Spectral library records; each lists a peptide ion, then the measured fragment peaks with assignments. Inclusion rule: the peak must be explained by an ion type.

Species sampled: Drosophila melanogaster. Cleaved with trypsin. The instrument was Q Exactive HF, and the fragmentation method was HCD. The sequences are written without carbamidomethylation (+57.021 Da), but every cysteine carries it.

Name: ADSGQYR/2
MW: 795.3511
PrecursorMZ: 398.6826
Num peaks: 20
60.045 29 imm S
84.045 7 imm Q-NH3
88.040 21 imm D
101.072 15 imm Q
112.087 17 imm R-NH3
136.076 8 imm Y
158.092 16 y1-NH3
159.077 100 a2
169.062 4 b2-H2O
175.119 64 y1
187.072 88 b2
273.118 4 int. SGQ
313.115 5 b4-H2O
321.156 18 y2-NH3
338.182 53 y2
449.213 5 y3-NH3
466.241 23 y3
523.262 48 y4
610.294 76 y5
725.318 8 y6
Match confidence: near certain